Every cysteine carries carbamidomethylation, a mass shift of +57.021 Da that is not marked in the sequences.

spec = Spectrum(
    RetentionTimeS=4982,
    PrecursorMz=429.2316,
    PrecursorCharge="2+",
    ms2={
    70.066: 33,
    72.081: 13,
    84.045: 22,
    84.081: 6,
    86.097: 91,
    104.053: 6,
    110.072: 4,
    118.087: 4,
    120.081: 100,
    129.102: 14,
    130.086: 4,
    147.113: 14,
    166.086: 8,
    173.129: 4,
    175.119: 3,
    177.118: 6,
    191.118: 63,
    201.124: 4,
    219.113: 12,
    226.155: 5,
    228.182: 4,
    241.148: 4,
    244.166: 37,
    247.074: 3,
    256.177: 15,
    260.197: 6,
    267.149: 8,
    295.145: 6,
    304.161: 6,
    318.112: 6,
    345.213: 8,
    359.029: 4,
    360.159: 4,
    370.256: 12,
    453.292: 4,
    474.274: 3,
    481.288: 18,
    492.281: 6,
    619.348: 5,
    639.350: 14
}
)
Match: AFFFTPK
Match probability: 0.99
Molecular formula: C45H60N8O9; Calculated monoisotopic mass: 856.4483 Da; Share of listed intensity explained: 56%; Cleavages seen: 5 of 6; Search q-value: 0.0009; Species: Nematostella vectensis; Precursor neutral mass: 856.449 Da
Fragment assignments:
120.081	immonium F
191.118	a(2)
244.166	y(2)
70.066	immonium P
639.350	y(5)
129.102	y(1)-H2O
147.113	y(1)
219.113	b(2)
345.213	y(3)
267.149	int(FF-CO)
295.145	int(FF)
492.281	y(4)
84.081	immonium K-NH3
226.155	y(2)-H2O
130.086	y(1)-NH3
474.274	y(4)-H2O

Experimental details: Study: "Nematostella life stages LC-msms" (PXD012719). Sample: Nematostella vectensis. The sample was digested using trypsin. Instrument = Q Exactive; fragmentation = HCD.